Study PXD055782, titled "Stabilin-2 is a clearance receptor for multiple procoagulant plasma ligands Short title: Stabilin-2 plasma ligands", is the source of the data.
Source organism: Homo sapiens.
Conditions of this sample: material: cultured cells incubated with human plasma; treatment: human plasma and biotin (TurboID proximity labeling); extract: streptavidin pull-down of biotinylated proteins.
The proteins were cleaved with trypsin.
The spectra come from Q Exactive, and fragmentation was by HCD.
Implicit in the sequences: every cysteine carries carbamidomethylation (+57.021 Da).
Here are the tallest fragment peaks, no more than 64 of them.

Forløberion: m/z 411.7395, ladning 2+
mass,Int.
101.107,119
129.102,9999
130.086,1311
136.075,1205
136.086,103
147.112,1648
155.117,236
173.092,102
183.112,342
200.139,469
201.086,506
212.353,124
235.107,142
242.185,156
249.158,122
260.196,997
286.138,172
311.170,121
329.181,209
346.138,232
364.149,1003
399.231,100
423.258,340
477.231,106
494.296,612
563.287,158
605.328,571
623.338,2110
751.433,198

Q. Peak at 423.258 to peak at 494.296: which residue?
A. That is a gap of 71.038, so it matches alanine (A) (residue mass 71.037).

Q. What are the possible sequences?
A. AKEAYLK
Est. probability: 99%

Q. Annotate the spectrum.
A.
ion	m/z
immonium K	101.107
y1-H2O	129.102
y1-NH3	130.086
immonium Y	136.075
y1	147.112
EA-CO internal	173.092
b2-NH3	183.112
b2	200.139
EA internal	201.086
AY internal	235.107
y2-H2O	242.185
y2	260.196
b3-H2O	311.170
b3	329.181
EAY-H2O internal	346.138
EAY internal	364.149
y3	423.258
EAYL internal	477.231
y4	494.296
b5	563.287
y5-H2O	605.328
y5	623.338
y6	751.433

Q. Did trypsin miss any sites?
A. 1, namely after K2.

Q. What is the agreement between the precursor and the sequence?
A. By calculation the m/z is 411.7396, which means an error of -0.3 ppm.

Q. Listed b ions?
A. b2, b3 and b5.